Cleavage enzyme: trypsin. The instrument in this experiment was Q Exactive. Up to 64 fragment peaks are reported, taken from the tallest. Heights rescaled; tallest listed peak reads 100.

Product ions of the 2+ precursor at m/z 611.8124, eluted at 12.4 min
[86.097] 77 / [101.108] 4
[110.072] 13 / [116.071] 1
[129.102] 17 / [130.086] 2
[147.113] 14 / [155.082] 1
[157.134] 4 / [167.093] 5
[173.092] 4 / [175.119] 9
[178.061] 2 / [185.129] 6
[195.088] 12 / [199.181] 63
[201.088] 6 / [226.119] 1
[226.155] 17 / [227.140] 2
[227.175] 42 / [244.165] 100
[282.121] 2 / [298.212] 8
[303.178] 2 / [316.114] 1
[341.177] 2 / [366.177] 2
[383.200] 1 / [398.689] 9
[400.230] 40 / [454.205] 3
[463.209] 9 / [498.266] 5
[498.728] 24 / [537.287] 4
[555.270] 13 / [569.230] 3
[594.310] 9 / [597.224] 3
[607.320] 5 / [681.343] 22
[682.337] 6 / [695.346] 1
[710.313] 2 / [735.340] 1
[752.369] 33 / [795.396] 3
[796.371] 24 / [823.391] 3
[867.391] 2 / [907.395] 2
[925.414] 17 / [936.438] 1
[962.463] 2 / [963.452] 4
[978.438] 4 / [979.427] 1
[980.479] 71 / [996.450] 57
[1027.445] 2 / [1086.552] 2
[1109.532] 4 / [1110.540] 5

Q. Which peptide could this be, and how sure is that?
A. ILAEDSGHPGAR, high

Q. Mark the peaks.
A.
| m/z | ion |
|---|---|
| 86.097 | L/I immonium |
| 110.072 | H immonium |
| 155.082 | internal-PG |
| 157.134 | internal-LA-CO |
| 167.093 | internal-GH-CO |
| 173.092 | internal-AE-CO |
| 175.119 | y1 |
| 185.129 | internal-LA |
| 195.088 | internal-GH |
| 199.181 | a2 |
| 201.088 | internal-AE |
| 226.119 | internal-PGA |
| 227.175 | b2 |
| 282.121 | internal-SGH |
| 298.212 | b3 |
| 303.178 | y3 |
| 316.114 | internal-AED |
| 341.177 | y7++ |
| 383.200 | y4-NH3 |
| 398.689 | y8++ |
| 400.230 | y4 |
| 454.205 | y9-H2O++ |
| 463.209 | y9++ |
| 498.728 | y10++ |
| 537.287 | y5 |
| 555.270 | y11++ |
| 594.310 | y6 |
| 681.343 | y7 |
| 795.396 | a8 |
| 796.371 | y8 |
| 823.391 | b8 |
| 907.395 | y9-H2O |
| 925.414 | y9 |
| 978.438 | y10-H2O |
| 979.427 | y10-NH3 |
| 996.450 | y10 |
| 1109.532 | y11 |
| 1110.540 | y11 13C |

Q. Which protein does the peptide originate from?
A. Adventurous gliding motility protein AgmK (agmK, Q1D2V1), residues 1048 to 1059.